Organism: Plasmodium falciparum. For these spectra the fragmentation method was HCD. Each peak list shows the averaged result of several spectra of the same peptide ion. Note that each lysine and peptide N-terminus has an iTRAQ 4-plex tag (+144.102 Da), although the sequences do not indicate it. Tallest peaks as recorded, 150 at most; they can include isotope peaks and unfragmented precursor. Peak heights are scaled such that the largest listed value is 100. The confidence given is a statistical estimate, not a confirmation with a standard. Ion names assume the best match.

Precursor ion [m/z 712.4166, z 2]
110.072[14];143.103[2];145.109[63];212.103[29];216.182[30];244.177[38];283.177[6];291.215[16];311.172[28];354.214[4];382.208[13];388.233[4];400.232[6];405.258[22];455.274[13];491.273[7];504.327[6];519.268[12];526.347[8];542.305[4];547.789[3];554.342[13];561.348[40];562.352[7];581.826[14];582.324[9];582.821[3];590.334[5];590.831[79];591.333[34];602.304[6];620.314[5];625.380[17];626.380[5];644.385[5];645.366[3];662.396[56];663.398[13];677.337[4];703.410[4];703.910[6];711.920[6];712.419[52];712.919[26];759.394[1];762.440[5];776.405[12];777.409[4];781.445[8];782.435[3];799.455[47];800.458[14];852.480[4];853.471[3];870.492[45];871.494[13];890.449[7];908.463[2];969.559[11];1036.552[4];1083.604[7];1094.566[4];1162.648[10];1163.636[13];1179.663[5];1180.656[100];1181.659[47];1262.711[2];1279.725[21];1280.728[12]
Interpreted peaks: 291.22 -> y1 +K | 405.26 -> y2 +N | 504.33 -> y3 +V | 561.35 -> y4 +G | 662.40 -> y5 +T | 799.46 -> y6 +H | 400.23 -> y6^2 | 870.49 -> y7 +A | 969.56 -> y8 +V | 1083.60 -> y9 +N | 542.31 -> y9^2 | 1180.66 -> y10 +P | 590.83 -> y10^2 | 244.18 -> b1 +V | 455.27 -> b3 +PN | 554.34 -> b4 +V | 625.38 -> b5 +A | 762.44 -> b6 +H | 388.23 -> y2-NH3 | 644.39 -> y5-H2O | 645.37 -> y5-NH3 | 781.45 -> y6-H2O | 782.44 -> y6-NH3 | 852.48 -> y7-H2O | 853.47 -> y7-NH3 | 1162.65 -> y10-H2O | 1163.64 -> y10-NH3 | 581.83 -> y10-H2O^2 | 216.18 -> a1 | 526.35 -> a4 | 703.41 -> precursor-H2O^2 | 703.91 -> precursor-NH3^2 | 712.42 -> precursor^2 | 212.10 -> internal PN | 311.17 -> internal PNV | 382.21 -> internal PNVA | 519.27 -> internal PNVAH | 620.31 -> internal PNVAHT | 110.07 -> immonium H | 145.11 -> cleaved tag | 562.35 -> y4 M+1 | 582.32 -> y10-H2O^2 M+1 | 582.82 -> y10-H2O^2 M+2 | 591.33 -> y10^2 M+1 | 626.38 -> b5 M+1 | 663.40 -> y5 M+1 | 712.92 -> precursor^2 M+1 | 800.46 -> y6 M+1 | 871.49 -> y7 M+1 | 1181.66 -> y10 M+1
Suggested sequence: VPNVAHTGVNK, probability 99%
Mods: only the fixed ones
Share of listed intensity explained: 90%
Backbone bonds with an ion: 10 of 10
Order taken from the database: none